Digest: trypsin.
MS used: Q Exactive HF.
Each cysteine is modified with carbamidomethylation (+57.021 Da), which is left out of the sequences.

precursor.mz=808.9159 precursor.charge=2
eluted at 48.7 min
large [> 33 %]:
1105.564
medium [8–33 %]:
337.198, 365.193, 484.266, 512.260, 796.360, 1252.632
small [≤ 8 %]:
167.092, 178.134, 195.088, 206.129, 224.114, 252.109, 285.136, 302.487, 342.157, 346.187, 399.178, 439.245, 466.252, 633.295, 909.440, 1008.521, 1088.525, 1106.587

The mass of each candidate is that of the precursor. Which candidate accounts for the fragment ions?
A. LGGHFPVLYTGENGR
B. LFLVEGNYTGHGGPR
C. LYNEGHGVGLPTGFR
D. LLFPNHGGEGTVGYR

Candidate A, LGGHFPVLYTGENGR. Matched b and y ions: 9 for A, 0 for B, 0 for C and 0 for D.

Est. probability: 99%
Ion assignments: {"int GH-CO": 167.092, "int GH": 195.088, "int GGH": 252.109, "int HF": 285.136, "a4": 337.198, "int GHF": 342.157, "y3": 346.187, "b4": 365.193, "int GGHF": 399.178, "a5": 484.266, "b5": 512.260, "y6": 633.295, "y7": 796.360, "y8": 909.440, "y9": 1008.521, "y10": 1105.564, "y11": 1252.632}